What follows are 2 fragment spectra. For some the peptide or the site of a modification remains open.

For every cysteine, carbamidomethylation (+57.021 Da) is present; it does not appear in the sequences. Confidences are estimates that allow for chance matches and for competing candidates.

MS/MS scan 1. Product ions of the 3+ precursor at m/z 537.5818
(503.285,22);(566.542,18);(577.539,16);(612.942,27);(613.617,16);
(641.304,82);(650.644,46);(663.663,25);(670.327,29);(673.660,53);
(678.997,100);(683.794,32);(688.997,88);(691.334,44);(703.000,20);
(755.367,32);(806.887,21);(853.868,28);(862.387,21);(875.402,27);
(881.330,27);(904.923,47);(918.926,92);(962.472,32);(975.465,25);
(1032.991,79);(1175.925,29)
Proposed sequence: not identified

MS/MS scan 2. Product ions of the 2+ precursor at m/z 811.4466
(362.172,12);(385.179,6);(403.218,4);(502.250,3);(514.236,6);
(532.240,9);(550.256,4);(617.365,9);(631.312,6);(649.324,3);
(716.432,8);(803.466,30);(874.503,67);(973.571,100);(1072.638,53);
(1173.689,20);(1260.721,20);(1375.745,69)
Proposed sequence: FDVTSLDFRPRIR
Match probability: 0.40
Close rivals: none of these, probability 0.60
Marked peaks:
* 1072.64 = y8
* 1260.72 = y10
* 362.17 = b3
* 532.24 = b5-H2O
* 550.26 = b5

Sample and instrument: Derived from Arabidopsis thaliana. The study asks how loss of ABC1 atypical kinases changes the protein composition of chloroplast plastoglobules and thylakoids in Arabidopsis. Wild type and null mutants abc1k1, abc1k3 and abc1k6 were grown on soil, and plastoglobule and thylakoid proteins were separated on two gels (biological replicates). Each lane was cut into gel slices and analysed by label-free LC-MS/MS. The proteins were cleaved with trypsin. The measurements were made on Q Exactive.